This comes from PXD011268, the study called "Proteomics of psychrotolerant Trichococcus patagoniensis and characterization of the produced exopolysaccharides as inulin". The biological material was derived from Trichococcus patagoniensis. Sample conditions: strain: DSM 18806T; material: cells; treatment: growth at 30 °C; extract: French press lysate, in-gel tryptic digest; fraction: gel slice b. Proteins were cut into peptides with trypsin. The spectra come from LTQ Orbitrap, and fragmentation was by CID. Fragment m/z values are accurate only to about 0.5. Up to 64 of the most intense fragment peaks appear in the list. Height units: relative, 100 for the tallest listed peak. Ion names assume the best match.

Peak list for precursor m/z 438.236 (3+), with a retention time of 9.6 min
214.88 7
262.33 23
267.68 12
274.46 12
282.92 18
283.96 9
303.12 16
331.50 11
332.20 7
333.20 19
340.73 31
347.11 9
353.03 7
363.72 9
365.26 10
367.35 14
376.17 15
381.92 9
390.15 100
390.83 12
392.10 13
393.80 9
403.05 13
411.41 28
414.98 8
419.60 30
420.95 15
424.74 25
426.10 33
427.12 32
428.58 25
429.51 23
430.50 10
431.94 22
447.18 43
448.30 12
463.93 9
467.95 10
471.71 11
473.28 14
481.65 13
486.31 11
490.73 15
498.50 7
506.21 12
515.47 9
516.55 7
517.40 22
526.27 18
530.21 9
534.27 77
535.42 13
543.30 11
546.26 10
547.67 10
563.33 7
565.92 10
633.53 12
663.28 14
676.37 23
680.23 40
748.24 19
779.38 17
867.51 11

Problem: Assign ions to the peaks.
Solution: 333.20 = y3 +ASR, 447.18 = y4 +N, 534.27 = y5 +S, 748.24 = y7 +DV, 543.30 = y10²⁺ +HVT, 365.26 = b3 +KVH, 680.23 = b6 +VTD, 340.73 = b6²⁺, 779.38 = b7 +V, 390.15 = b7²⁺, 490.73 = b9²⁺ +SN, 526.27 = b10²⁺ +A, 448.30 = y4 iso1, 535.42 = y5 iso1

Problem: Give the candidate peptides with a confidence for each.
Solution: KVHVTDVSNASR, probability 99%

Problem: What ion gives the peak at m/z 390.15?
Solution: At m/z 390.15: b7²⁺, corresponding to the first 7 residues (KVHVTDV), charge 2+.

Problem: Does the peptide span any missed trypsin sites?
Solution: The chain stayed uncut after K1, which makes 1.